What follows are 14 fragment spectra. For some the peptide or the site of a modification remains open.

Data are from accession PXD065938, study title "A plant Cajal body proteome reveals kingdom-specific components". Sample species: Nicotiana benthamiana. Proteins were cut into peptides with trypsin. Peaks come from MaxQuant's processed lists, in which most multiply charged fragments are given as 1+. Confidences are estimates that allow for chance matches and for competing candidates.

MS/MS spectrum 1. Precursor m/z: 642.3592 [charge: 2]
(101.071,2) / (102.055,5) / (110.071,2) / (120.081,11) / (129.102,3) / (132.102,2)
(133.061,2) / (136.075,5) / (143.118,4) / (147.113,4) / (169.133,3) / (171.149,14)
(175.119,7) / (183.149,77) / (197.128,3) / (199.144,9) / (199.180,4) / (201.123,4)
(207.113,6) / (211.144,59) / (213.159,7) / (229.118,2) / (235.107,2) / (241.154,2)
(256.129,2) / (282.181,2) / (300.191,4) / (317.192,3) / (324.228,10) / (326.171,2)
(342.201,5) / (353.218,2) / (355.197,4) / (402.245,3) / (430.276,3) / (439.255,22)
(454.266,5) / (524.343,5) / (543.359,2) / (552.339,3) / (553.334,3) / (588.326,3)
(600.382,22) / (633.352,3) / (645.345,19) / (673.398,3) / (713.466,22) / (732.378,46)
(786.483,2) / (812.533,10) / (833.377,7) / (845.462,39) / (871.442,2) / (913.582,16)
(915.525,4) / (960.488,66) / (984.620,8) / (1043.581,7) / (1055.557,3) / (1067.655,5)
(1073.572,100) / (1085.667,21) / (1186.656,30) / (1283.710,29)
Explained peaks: y1 +R = 175.119; y3 +NL = 402.245; y4 +W = 588.326; y5 +G = 645.345; y6 +S = 732.378; y7 +L = 845.462; y8 +D = 960.488; y9 +L = 1073.572; y10 +L = 1186.656; b2 +PL = 211.144; b3 +L = 324.228; b4 +D = 439.255; b5 +L = 552.339; y9-H2O = 1055.557; a2 = 183.149; a5 = 524.343; precursor-H2O++ = 633.352; precursor = 1283.710; int LS = 201.123; int LD = 229.118; int LLD = 342.201
Sequences that fit:
#1 PLLDLSGWNLR (very strong, 99%)

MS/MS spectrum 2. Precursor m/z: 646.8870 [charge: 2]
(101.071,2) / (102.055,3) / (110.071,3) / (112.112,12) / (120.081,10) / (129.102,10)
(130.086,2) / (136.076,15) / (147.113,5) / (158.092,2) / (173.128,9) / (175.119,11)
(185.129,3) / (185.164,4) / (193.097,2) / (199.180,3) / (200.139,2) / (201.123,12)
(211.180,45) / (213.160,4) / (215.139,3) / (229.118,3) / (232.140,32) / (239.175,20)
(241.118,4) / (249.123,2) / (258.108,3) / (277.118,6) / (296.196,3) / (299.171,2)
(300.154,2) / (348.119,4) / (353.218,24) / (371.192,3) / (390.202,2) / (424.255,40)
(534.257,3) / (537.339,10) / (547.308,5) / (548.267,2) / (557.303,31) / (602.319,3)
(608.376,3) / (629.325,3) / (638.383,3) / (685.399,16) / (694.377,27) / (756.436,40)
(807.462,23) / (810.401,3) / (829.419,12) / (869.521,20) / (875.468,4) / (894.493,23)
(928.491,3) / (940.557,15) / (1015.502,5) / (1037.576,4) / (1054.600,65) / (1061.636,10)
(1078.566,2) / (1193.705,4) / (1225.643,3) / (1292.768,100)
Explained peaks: y1 +R = 175.119; y2 +G = 232.140; y5 +PID = 557.303; y6 +K = 685.399; y7 +A = 756.436; y8 +L = 869.521; y9 +A = 940.557; y10 +N = 1054.600; b2 +(+26.02)-VI = 239.175; b3 +N = 353.218; b4 +A = 424.255; b5 +L = 537.339; b6 +A = 608.376; b10 = 1061.636; y1-NH3 = 158.092; y10-NH3 = 1037.576; a2 = 211.180; precursor = 1292.768; int AL = 185.129; int AK = 200.139; int ID-CO = 201.123; int ID = 229.118; int INA = 299.171
Sequences that fit:
#1 (+26.02)-VINALAKPIDGR (moderate, 70%)

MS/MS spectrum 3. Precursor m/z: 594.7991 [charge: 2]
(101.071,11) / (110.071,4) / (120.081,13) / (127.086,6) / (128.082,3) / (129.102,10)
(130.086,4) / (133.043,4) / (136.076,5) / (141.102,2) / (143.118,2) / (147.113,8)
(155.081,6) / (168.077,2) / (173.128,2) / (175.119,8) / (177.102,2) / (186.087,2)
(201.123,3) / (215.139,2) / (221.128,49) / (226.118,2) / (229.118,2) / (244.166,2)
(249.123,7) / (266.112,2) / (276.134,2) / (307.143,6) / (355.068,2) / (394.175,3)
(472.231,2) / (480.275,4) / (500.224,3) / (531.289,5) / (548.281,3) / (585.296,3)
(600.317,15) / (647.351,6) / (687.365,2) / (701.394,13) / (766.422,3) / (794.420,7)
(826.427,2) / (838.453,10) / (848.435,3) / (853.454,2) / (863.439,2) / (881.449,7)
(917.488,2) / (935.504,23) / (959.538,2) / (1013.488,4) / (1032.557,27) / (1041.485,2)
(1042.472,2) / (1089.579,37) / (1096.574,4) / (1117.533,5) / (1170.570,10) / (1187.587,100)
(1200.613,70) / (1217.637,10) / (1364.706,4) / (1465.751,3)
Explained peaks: y1 +K = 147.113; y2 +C(+57.02) = 307.143; y3 +S = 394.175; b4 = 548.281; b5 +V = 647.351; b6 +F = 794.420; b7 +S = 881.449; b8 +C(+57.02) = 1041.485; y1-H2O = 129.102; y1-NH3 = 130.086; b7-H2O = 863.439; a6 = 766.422; a7 = 853.454; a8 = 1013.488; precursor-H2O++ = 585.296; precursor = 1187.587; immonium F = 120.081; immonium C(cam) = 133.043; immonium Y = 136.076
Sequences that fit:
#1 RYVEVFSC(+57.02)K as its M+1 isotope (moderate, 80%)

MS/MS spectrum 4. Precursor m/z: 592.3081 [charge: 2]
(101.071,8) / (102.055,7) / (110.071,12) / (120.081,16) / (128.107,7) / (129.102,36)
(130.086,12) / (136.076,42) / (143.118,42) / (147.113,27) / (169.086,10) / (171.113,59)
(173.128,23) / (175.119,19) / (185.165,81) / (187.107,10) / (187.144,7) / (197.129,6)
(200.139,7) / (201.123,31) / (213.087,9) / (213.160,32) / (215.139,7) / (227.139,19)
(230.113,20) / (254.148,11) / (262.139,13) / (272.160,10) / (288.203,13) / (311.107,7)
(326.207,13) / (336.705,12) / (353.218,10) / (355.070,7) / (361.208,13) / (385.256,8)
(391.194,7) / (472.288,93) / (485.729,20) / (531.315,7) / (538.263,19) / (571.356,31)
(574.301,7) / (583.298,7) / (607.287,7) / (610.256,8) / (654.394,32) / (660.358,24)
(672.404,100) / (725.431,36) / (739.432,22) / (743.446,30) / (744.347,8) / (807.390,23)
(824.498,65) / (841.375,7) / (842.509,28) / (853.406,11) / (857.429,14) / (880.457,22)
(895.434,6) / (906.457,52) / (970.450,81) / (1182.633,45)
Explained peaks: y1 +K = 147.113; y2 +D = 262.139; y3 +V = 361.208; y5 +AV = 531.315; y6 +E = 660.358; y7 +M(+15.99) = 807.390; y8 +Y = 970.450; y8++ = 485.729; b2 +VI = 213.160; y1-H2O = 129.102; y1-NH3 = 130.086; y8-CH4SO = 906.457; a2 = 185.165; precursor-NH3++ = 583.298; immonium E = 102.055; immonium Y = 136.076
Sequences that fit:
#1 VIYM(+15.99)EAVVDK as its M+1 isotope (very strong, 99%)

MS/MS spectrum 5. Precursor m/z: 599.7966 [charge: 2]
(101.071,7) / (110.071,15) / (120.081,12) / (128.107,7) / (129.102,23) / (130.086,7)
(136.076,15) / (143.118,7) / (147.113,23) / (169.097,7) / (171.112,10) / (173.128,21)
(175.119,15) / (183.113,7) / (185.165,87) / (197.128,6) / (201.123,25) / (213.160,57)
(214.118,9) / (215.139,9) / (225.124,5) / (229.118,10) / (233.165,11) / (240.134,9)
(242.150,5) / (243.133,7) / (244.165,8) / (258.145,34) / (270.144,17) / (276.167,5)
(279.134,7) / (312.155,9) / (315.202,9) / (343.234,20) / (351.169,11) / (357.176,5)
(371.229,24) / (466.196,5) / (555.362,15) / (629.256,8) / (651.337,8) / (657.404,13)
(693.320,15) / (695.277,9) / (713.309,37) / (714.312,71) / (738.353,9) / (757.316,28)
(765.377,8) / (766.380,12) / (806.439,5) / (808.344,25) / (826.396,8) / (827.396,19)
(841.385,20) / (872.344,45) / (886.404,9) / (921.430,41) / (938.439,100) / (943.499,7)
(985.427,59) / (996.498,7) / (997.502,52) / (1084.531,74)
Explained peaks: y1 +K = 147.113; y3 +GM(+15.99) = 351.169; y4 +D = 466.196; y5 +Y = 629.256; y7 +GA = 757.316; y8 +D = 872.344; y9 +I = 985.427; b2 +LV = 213.160; y1-H2O = 129.102; y1-NH3 = 130.086; y7-CH4SO = 693.320; y8-CH4SO = 808.344; y9-CH4SO = 921.430; a2 = 185.165; int IDGA = 357.176; immonium Y = 136.076
Sequences that fit:
#1 LVIDGAYDGM(+15.99)K as its M+1 isotope (very strong, 99%)

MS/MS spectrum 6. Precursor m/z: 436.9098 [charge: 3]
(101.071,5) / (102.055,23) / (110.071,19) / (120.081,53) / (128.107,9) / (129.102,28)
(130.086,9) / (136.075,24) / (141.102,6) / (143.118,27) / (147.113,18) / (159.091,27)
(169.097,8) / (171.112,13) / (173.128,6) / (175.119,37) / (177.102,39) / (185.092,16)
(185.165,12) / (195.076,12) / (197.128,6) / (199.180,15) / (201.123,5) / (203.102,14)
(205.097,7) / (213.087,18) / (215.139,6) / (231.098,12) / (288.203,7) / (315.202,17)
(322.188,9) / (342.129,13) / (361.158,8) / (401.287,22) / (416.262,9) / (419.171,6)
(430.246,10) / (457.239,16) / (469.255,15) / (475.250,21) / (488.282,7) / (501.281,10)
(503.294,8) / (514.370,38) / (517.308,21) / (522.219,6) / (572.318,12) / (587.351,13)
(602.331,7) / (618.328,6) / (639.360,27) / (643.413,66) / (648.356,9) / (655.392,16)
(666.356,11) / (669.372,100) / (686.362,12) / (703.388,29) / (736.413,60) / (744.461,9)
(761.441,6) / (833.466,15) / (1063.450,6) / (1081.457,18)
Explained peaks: y1 +R = 175.119; y2 +F = 322.188; y3 +F = 469.255; y5 +GL = 639.360; y6 +P = 736.413; y7 +P = 833.466; b5 = 475.250; b5-H2O = 457.239; immonium F = 120.081
Sequences that fit:
#1 KASTSPPGLFFR as its M+1 isotope (very strong, 99%)

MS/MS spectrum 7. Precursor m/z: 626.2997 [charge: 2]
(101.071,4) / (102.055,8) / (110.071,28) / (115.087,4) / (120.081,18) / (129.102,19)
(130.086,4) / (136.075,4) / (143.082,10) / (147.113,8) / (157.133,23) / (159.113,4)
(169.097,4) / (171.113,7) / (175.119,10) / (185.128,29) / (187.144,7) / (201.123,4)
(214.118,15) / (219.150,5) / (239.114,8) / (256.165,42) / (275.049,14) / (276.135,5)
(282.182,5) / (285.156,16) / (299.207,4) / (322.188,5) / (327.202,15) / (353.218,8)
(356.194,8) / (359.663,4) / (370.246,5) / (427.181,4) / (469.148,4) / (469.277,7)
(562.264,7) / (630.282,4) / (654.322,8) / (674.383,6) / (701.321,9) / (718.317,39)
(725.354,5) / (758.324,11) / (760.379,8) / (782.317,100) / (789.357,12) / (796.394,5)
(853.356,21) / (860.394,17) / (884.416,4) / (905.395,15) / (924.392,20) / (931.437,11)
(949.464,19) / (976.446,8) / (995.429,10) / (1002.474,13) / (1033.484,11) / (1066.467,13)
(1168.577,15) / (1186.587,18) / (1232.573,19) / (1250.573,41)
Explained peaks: no assignments
Sequences that fit: not identified

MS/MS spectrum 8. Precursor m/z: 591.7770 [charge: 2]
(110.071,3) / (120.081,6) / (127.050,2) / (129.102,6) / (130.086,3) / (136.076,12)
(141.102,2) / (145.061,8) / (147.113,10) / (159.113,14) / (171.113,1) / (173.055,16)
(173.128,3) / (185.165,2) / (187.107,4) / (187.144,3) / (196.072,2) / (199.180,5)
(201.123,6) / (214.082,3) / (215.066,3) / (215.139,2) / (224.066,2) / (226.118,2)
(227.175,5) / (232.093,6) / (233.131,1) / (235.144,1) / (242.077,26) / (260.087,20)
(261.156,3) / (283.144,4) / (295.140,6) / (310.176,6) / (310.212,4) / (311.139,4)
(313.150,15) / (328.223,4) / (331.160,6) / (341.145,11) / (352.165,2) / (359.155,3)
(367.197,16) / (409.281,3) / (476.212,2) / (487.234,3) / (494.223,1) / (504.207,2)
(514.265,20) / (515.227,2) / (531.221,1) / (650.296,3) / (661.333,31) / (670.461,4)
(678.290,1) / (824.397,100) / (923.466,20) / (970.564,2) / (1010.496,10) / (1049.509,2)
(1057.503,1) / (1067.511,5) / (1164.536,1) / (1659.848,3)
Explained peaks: y1 +K = 147.113; y2 +Y = 310.176; y3 +G = 367.197; y4 +F = 514.265; y5 +F = 661.333; y6 +Y = 824.397; y7 +V = 923.466; y8 +S = 1010.496; y9 +G = 1067.511; b2 +N(+0.98)G = 173.055; b3 +S = 260.087; b4 +V = 359.155; y1-H2O = 129.102; y1-NH3 = 130.086; y9-H2O = 1049.509; b3-H2O = 242.077; b4-H2O = 341.145; b5-H2O = 504.207; a2 = 145.061; a3 = 232.093; a4 = 331.160; int SV-CO = 159.113; int SV = 187.107; int YF-CO = 283.144; int YF = 311.139; int FFG = 352.165; int YFFG = 515.227; immonium F = 120.081; immonium Y = 136.076
Sequences that fit:
#1 N(+0.98)GSVYFFGYK (very strong, 99%)

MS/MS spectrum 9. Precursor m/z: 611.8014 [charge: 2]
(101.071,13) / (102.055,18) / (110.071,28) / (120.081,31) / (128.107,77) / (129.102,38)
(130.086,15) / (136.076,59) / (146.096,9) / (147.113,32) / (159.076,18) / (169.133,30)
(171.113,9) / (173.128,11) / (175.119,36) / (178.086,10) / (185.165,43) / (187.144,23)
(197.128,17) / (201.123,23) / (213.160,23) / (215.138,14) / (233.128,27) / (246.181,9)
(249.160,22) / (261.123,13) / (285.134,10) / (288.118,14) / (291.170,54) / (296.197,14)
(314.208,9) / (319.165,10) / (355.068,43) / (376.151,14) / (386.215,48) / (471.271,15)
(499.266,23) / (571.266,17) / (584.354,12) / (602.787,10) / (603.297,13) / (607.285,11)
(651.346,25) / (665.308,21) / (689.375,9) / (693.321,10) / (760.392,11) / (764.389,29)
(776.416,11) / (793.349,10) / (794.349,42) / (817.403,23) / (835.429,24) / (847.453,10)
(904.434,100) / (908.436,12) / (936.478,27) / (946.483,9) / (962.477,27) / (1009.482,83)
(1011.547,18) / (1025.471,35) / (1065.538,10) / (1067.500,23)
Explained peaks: y1 +K = 147.113; y6 = 689.375; y7 +S = 776.416; y8 +A = 847.453; y9 +D = 962.477; b2 +(+26.02)-FS = 261.123; b3 +D = 376.151; y1-H2O = 129.102; y1-NH3 = 130.086; a1 = 146.096; a2 = 233.128; immonium Q = 101.071; immonium F = 120.081
Sequences that fit:
#1 (+26.02)-FSDASVQSDIK (very weak, 35%)

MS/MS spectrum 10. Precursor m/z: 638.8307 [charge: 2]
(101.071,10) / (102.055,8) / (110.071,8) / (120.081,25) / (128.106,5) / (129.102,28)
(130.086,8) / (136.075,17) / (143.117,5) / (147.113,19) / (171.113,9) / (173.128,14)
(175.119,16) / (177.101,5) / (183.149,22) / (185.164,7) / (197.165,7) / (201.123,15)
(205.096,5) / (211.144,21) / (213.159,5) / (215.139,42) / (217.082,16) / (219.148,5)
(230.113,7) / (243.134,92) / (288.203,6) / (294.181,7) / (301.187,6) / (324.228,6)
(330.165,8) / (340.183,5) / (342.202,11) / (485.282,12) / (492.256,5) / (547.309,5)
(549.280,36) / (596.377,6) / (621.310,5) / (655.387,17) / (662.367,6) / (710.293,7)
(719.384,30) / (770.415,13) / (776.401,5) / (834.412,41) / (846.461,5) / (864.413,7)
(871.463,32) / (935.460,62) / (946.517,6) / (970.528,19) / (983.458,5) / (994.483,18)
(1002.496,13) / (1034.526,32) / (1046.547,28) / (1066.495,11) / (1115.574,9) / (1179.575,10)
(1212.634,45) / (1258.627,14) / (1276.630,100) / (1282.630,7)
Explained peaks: y1 +R = 175.119; y2 +L = 288.203; y4 +GM(+15.99) = 492.256; y5 +G = 549.280; y6 +L = 662.367; y7 +G = 719.384; y8 +D = 834.412; y9 +T = 935.460; y10 +V = 1034.526; b2 +LE = 243.134; b3 +V = 342.202; y5-CH4SO = 485.282; y7-CH4SO = 655.387; y8-CH4SO = 770.415; y9-CH4SO = 871.463; y10-CH4SO = 970.528; a2 = 215.139; int EVT = 330.165; immonium E = 102.055
Sequences that fit:
#1 LEVTDGLGGM(+15.99)LR (moderate, 75%)

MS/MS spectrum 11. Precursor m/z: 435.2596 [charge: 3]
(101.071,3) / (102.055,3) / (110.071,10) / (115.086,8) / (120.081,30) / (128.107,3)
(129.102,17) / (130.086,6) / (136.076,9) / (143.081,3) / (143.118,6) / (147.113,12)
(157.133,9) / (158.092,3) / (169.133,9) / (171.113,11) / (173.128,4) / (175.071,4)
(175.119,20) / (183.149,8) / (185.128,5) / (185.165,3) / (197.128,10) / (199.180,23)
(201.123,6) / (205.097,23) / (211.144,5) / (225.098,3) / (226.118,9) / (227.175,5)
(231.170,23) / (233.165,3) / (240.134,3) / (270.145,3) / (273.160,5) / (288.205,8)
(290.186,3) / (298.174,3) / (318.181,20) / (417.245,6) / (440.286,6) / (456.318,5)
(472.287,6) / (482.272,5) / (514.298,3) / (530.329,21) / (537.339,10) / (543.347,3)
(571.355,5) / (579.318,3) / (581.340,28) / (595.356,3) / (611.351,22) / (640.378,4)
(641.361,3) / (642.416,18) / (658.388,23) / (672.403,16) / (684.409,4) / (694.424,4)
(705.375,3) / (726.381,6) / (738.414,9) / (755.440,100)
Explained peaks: y1 +R = 175.119; y2 +L = 288.205; y3 +E = 417.245; y4 +P = 514.298; y5 +P = 611.351; b4 = 482.272; b5 +L = 595.356; y1-NH3 = 158.092; immonium E = 102.055
Sequences that fit:
#1 RIDPLPPPELR as its M+1 isotope (strong, 85%)

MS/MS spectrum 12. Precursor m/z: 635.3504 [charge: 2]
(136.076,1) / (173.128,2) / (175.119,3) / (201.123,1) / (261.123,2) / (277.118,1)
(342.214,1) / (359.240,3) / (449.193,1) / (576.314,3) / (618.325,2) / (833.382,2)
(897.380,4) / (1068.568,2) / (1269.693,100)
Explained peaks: y9 = 1068.568; b2 +TV = 201.123; a2 = 173.128
Sequences that fit:
#1 TVITDHDQVLK as its M+1 isotope (very weak, 35%)

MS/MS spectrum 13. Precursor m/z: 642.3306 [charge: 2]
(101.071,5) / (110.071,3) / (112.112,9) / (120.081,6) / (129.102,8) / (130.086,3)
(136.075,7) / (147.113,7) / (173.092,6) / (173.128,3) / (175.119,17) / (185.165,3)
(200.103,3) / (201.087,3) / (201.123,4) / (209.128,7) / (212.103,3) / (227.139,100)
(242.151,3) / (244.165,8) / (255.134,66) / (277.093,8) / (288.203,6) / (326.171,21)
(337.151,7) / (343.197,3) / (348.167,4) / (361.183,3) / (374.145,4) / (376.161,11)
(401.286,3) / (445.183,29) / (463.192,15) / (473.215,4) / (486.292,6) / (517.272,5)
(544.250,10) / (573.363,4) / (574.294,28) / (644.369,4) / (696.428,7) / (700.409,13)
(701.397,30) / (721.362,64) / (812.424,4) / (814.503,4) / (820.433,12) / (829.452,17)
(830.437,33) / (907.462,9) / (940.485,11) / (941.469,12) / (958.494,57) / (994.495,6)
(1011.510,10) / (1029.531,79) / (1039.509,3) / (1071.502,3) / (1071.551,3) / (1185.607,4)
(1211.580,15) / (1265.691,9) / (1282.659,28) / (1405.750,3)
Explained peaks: y1 +R = 175.119; y2 +I = 288.203; y3 +I = 401.286; y5 +NE = 644.369; y6 +G = 701.397; y7 +E = 830.437; y8 +Q = 958.494; y9 +A = 1029.531; b2 +(+26.02)-DL = 255.134; b3 +A = 326.171; y7-H2O = 812.424; y8-H2O = 940.485; y8-NH3 = 941.469; a2 = 227.139; int AQ = 200.103; immonium Q = 101.071
Sequences that fit:
#1 (+26.02)-DLAQEGNEIIR (moderate, 80%)

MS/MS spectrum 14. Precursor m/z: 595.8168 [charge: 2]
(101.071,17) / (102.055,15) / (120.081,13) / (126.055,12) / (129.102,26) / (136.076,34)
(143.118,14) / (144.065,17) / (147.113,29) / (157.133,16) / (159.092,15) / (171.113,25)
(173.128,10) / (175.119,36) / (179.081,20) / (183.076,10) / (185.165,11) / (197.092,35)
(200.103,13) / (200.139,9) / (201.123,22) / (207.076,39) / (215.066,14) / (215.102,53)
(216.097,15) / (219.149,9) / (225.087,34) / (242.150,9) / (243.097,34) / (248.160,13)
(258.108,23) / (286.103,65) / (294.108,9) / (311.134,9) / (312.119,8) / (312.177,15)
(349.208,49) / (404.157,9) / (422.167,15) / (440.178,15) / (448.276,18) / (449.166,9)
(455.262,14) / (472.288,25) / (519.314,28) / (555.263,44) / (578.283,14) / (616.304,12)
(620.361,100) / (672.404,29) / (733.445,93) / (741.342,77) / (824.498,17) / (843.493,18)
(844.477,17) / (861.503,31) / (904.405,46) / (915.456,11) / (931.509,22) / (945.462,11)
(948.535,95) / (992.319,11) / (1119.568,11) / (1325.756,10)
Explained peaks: y1 +K = 147.113; y2 +T = 248.160; y3 +T = 349.208; y4 +V = 448.276; y5 +A = 519.314; y6 +T = 620.361; y7 +L = 733.445; y8 +Q = 861.503; y9 +S = 948.535; b2 +(+42.01)-EA = 243.097; y1-H2O = 129.102; y8-H2O = 843.493; y8-NH3 = 844.477; y9-NH3 = 931.509; b2-H2O = 225.087; b3-H2O = 312.119; b4-H2O = 440.178; a1 = 144.065; a2 = 215.102; int AV-CO = 143.118; int AV = 171.113; int VT-CO = 173.128; int VT = 201.123; int SQ = 216.097; int QL = 242.150; immonium Q = 101.071; immonium E = 102.055
Sequences that fit:
#1 (+42.01)-EASQLTAVTTK (moderate, 70%)